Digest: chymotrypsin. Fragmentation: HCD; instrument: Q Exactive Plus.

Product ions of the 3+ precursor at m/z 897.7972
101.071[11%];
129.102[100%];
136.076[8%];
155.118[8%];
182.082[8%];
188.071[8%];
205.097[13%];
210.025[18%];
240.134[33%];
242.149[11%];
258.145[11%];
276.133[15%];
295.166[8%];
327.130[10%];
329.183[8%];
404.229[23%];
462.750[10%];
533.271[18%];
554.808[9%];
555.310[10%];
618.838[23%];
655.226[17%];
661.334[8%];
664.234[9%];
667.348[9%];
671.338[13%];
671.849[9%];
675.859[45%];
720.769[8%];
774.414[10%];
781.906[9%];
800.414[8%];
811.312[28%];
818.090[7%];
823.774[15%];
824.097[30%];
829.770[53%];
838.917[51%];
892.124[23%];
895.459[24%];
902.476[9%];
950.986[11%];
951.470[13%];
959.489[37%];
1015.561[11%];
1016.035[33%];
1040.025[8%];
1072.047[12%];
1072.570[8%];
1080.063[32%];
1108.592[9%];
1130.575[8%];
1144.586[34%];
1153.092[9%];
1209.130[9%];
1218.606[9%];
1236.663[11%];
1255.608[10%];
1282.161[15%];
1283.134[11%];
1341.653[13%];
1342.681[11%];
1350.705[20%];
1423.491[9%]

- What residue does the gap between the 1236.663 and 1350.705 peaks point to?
  A gap of 114.042 fits asparagine (N), residue mass 114.043.

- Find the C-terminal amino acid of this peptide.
  Tryptophan, symbol W.

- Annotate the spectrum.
  205.097 y1 +W, 276.133 y2 +A, 404.229 y3 +K, 533.271 y4 +E, 661.334 y5 +Q, 774.414 y6 +L, 902.476 y7 +Q, 1015.561 y8 +I, 1130.575 y9 +D, 1341.653 y11 +PN, 671.338 y11^2, 1282.161 y23^2, 462.750 b9^2, 1108.592 b11 +AI, 554.808 b11^2, 1236.663 b12 +Q, 618.838 b12^2, 1350.705 b13 +N, 675.859 b13^2, 838.917 b16^2 +PND, 895.459 b17^2 +I, 959.489 b18^2 +Q, 1016.035 b19^2 +L, 1080.063 b20^2 +Q, 1144.586 b21^2 +E, 1209.130 y21-H2O^2, 240.134 b3-NH3, 667.348 b13-NH3^2, 950.986 b18-NH3^2, 892.124 parent-NH3^3, 242.149 int. IQ, 258.145 int. EK, 327.130 int. PND, 329.183 int. EKA, 101.071 imm(Q), 555.310 b11^2+i

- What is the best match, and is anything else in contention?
  1. KGAGPEIRDAIQNPNDIQLQEKAW | near certain, 99%

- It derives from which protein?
  CYFIP-related Rac1 interactor A (CYRIA, Q9H0Q0), residues 56 to 79.

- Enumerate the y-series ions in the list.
  y1, y2, y3, y4, y5, y6, y7, y8, y9, y11 and y23.

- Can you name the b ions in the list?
  b9, b11, b12, b13, b16, b17, b18, b19, b20 and b21.